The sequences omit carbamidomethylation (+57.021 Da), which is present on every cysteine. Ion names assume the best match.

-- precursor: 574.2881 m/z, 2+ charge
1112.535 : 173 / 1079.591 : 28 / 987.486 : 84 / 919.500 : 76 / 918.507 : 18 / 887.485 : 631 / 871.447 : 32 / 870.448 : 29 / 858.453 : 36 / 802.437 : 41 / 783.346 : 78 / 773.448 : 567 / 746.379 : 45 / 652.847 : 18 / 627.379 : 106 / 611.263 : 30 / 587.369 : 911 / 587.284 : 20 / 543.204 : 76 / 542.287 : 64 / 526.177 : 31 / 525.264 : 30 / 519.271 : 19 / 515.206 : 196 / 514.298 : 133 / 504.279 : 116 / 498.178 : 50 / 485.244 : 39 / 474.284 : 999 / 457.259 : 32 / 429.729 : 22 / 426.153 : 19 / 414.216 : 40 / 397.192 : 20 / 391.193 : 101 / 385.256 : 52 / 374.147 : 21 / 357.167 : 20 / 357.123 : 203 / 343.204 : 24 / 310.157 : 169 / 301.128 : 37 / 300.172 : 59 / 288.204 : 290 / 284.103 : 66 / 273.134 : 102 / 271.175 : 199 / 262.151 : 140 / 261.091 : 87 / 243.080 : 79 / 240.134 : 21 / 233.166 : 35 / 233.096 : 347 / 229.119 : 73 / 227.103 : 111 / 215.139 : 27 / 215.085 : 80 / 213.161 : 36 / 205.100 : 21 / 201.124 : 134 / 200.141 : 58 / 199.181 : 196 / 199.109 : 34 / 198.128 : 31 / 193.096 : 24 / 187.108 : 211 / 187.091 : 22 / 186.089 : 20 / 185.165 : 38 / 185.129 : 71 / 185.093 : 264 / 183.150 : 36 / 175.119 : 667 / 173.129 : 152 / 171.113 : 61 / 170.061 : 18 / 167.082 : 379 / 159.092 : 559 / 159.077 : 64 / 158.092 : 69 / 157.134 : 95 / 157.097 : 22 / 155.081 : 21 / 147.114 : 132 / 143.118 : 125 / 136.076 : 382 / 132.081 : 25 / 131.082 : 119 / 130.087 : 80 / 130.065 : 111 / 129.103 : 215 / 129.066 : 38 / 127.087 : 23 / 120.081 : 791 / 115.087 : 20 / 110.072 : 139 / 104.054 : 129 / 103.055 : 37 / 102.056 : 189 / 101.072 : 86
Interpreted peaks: 175.119: y1 +R | 288.204: y2 +I | 474.284: y3 +W | 587.369: y4 +L | 773.448: y5 +W | 887.485: y6 +N | 261.091: b2 +EM | 158.092: y1-NH3 | 271.175: y2-NH3 | 457.259: y3-NH3 | 243.080: b2-H2O | 357.123: b3-H2O | 543.204: b4-H2O | 102.056: a1 | 233.096: a2 | 273.134: int(NW-CO) | 300.172: int(WL) | 301.128: int(NW) | 414.216: int(NWL) | 104.054: imm M | 159.092: imm W
Possible sequences:
1. EMNWLWIR	99%
Modified residues: none; Formula: C54H78N14O12S; Theoretical neutral mass: 1146.5644 Da; Intensity explained: 48%; Bonds covered: 6 of 7; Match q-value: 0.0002; Protein's organism: Trypanosoma brucei; Neutral mass: 1146.562 Da; Residues whose order the peaks leave open: E1-M2

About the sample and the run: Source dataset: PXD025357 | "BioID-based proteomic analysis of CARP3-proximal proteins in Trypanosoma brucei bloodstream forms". Taxonomy: Trypanosoma brucei. The study asks which proteins lie close to the flagellar tip protein CARP3, which is needed for social motility and tsetse fly salivary gland colonization in Trypanosoma brucei. Recorded for this sample: material: cells; time: bloodstream form. Proteins were digested with trypsin. Which instrument? Q Exactive. These are deconvoluted peaks, so an ion of higher charge, the precursor included, can appear at its 1+ m/z.